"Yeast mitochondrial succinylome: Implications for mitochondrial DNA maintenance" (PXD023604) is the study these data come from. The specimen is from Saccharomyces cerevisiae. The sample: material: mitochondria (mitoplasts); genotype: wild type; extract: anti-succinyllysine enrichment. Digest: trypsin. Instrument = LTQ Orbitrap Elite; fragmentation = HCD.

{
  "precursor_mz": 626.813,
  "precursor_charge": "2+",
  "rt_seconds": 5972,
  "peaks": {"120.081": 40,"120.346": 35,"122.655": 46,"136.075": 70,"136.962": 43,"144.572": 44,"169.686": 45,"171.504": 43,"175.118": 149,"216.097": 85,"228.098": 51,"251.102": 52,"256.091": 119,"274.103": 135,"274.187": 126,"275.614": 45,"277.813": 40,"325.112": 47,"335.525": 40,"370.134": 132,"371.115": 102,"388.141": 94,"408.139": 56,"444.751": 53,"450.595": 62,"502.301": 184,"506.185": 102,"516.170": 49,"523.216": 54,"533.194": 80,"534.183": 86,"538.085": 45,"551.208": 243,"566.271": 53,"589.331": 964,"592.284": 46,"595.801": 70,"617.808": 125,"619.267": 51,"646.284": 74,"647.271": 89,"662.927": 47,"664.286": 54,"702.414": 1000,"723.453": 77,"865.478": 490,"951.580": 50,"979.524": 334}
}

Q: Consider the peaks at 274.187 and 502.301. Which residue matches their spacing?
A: The step is 228.114; lysine (K) with succinylation has residue mass 228.111 and matches it.

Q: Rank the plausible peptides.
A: DGTNYLSK[Succinyl]VR (99%)

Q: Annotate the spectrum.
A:
mz,ion
136.075,imm(Y)
175.118,y1
216.097,int(TN)
256.091,b3-H2O
274.103,b3
274.187,y2
370.134,b4-H2O
371.115,b4-NH3
388.141,b4
502.301,y3
523.216,a5
533.194,b5-H2O
534.183,b5-NH3
551.208,b5
589.331,y4
617.808,p-H2O^2+
646.284,b6-H2O
647.271,b6-NH3
664.286,b6
702.414,y5
865.478,y6
979.524,y7